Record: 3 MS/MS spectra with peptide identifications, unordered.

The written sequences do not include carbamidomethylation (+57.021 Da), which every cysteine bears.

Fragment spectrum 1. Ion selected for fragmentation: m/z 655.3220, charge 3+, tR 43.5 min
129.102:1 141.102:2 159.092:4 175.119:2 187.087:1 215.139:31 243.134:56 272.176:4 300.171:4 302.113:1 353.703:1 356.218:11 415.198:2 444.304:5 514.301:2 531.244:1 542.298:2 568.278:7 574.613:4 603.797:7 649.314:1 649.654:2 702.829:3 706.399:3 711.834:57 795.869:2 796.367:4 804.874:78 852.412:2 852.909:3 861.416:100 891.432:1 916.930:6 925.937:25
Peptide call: IELWDTAGQEDFDRLR
Chance of being right: 99%
PTMs: none
Calculated monoisotopic mass: 1962.9436 Da
Precursor error: +0.3 ppm
Matched intensity: 98%
Labelled peaks:
ion	m/z
immonium W	159.092
y1	175.119
a2	215.139
b2	243.134
int. LW-28	272.176
int. LW	300.171
int. WD	302.113
y5^2+	353.703
b3	356.218
int. LWD	415.198
y3	444.304
a4	514.301
b4	542.298
y9^2+	568.278
y14^3+	574.613
y10^2+	603.797
prec-18^3+	649.314
prec-18^3+ isotope	649.654
y12-18^2+	702.829
y5	706.399
y12^2+	711.834
y13-18^2+	795.869
y13-17^2+	796.367
y13^2+	804.874
y14-18^2+	852.412
y14-17^2+	852.909
y14^2+	861.416
y15-18^2+	916.930
y15^2+	925.937

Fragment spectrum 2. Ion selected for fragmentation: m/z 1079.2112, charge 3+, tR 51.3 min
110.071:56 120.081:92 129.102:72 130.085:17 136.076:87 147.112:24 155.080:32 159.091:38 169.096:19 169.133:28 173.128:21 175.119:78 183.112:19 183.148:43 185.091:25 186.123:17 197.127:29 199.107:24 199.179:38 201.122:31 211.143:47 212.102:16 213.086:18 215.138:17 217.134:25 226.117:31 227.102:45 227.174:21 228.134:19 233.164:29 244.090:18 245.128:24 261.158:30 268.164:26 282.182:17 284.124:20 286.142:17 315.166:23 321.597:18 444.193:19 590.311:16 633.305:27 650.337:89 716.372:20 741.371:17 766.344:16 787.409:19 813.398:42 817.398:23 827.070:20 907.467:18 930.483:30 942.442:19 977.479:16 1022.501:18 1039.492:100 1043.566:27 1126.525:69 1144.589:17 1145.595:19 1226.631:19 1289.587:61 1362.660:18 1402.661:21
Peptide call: GESGLGKSTLINSLFLTDLYSPEYPGPSHR
Chance of being right: 90%
PTMs: none
Calculated monoisotopic mass: 3234.6197 Da
Precursor error: -2.5 ppm
Matched intensity: 63%
Labelled peaks:
ion	m/z
immonium H	110.071
immonium F	120.081
immonium Y	136.076
int. PG	155.080
int. SL-28	173.128
y1	175.119
int. SL-18	183.112
int. SP	185.091
int. GK	186.123
int. TL-18	197.127
int. PE-28	199.107
int. LI-28	199.179
int. SL	201.122
int. TL	215.138
int. PE	227.102
int. LI	227.174
int. IN	228.134
int. LF-28	233.164
int. LF	261.158
b7^2+	315.166
y6-17	633.305
y6	650.337
y7	813.398
b9	817.398
b10	930.483
y8	942.442
y9	1039.492
b11	1043.566
y10	1126.525
b13-18	1226.631
y11	1289.587
y12	1402.661

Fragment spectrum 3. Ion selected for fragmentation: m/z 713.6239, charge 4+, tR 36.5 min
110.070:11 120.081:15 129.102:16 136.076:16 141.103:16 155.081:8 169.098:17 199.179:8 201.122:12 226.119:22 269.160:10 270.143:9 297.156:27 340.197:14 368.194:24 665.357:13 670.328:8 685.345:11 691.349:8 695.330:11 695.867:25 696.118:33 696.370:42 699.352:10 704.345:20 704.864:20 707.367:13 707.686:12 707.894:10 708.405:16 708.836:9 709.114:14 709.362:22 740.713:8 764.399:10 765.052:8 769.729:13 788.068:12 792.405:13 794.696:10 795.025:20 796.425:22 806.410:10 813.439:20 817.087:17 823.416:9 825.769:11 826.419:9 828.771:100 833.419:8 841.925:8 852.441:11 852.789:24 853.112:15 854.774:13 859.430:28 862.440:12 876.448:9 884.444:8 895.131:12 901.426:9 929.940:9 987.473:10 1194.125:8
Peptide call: APGAAPPPALSAKATAAAAAAHQPACGLWR
Chance of being right: 90%
PTMs: only the fixed ones
Calculated monoisotopic mass: 2850.4712 Da
Precursor error: -1.6 ppm
Matched intensity: 48%
Labelled peaks:
ion	m/z
immonium H	110.070
a2	141.103
b2	169.098
b3	226.119
a4	269.160
b4	297.156
a5	340.197
b5	368.194
y29^4+	695.867
y29^4+ isotope	696.118
y29^4+ 2nd isotope	696.370
prec-18^4+	709.114
prec-17^4+	709.362
y24^3+	796.425
y16^2+	826.419
y25^3+	828.771
y26^3+	852.441
y7	859.430
y28^3+	895.131
y8	987.473
y24^2+	1194.125

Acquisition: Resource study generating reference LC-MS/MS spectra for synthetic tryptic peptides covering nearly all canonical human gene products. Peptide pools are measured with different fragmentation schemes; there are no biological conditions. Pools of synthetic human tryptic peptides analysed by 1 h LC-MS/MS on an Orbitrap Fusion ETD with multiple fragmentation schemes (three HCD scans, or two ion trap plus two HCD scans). Spectra were acquired by HCD fragmentation. No biological sample was used; the peptides were synthesised.